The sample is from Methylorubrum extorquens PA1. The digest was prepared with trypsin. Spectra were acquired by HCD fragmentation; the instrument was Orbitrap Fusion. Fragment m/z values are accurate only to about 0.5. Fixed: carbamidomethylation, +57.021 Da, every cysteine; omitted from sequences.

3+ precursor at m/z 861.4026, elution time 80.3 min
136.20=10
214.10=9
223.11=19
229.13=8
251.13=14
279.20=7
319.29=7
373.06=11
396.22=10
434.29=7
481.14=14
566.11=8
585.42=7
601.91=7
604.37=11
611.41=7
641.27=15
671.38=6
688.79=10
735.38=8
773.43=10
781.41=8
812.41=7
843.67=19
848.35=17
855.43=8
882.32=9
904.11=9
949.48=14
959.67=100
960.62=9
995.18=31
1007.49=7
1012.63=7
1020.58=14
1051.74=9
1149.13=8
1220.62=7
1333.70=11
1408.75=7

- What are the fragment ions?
  604.37 [y5], 848.35 [y7], 949.48 [y8], 1020.58 [y9], 1220.62 [y11], 1333.70 [y12], 773.43 [y14²⁺], 959.67 [y17²⁺], 995.18 [y18²⁺], 1051.74 [y19²⁺], 251.13 [b2], 481.14 [b4], 223.11 [a2], 855.43 [prec-H2O³⁺], 136.20 [imm(Y)]

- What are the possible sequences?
  1) SYDDLAPCDLVIEAATEDEATKR (prob. 0.99)

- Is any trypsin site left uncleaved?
  Missed cleavages: 1; C-terminal to K22.